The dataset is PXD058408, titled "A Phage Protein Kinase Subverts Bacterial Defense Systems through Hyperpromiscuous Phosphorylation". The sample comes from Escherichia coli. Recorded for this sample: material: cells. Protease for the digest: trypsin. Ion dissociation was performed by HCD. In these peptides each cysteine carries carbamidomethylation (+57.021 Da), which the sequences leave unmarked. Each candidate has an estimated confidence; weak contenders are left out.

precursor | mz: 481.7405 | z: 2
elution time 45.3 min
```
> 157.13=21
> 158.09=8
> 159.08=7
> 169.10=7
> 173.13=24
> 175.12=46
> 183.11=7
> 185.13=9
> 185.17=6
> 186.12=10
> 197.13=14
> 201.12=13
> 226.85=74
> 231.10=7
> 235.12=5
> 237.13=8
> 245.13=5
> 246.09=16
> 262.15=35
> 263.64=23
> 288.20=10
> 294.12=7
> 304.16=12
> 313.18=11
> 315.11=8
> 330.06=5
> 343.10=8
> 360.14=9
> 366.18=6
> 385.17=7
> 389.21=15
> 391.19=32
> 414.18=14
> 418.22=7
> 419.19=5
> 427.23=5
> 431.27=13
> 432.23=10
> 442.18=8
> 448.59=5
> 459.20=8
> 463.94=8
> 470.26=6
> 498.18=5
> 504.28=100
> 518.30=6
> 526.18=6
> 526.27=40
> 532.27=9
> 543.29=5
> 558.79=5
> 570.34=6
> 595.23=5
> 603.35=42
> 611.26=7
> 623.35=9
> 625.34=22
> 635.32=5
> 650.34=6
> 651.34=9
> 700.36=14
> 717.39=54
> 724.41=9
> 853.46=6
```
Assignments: 175.12 y1 +R | 262.15 y2 +S | 391.19 y3 +E | 504.28 y4 +L | 603.35 y5 +V | 717.39 y6 +N | 246.09 b3 +GGM | 360.14 b4 +N | 459.20 b5 +V | 158.09 y1-NH3 | 245.13 y2-NH3 | 700.36 y6-NH3 | 343.10 b4-NH3 | 442.18 b5-NH3
Proposed peptides:
1. GGMNVLESR, 99%
PTMs: none
Explained intensity: 41%
Bonds covered: 6 of 8
From protein: 2-dehydro-3-deoxyphosphooctonate aldolase (kdsA, Q8XDE7)
Protein positions: 23-31
Species: Escherichia coli
Neutral mass: 961.466 Da
Residues the ladder does not order: G1-M3